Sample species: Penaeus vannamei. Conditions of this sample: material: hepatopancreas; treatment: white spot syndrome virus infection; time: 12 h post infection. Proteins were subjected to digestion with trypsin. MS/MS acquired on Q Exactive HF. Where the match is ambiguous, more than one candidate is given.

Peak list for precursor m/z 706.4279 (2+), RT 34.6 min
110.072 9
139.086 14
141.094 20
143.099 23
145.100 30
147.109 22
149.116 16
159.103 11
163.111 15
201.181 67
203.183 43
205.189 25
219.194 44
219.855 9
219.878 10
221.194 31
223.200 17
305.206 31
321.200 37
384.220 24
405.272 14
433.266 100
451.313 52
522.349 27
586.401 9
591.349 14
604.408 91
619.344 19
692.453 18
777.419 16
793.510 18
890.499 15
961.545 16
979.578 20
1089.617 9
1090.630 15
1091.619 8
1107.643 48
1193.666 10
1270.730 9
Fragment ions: 451.313 is y1 +K[iTRAQ8plex] | 522.349 is y2 +A | 692.453 is y4 +GL | 793.510 is y5 +T | 979.578 is y6 +W | 433.266 is b1 +[iTRAQ8plex]-Q | 619.344 is b2 +W | 777.419 is b4 +TG | 890.499 is b5 +L | 405.272 is a1 | 591.349 is a2
Sequence: [iTRAQ8plex]-QWTGLAK[iTRAQ8plex], 0.99
Monoisotopic mass: 1410.8445 Da
Precursor error: -2.3 ppm
Explained intensity: 30%
Bond coverage: 6 of 6
Neutral mass: 1410.841 Da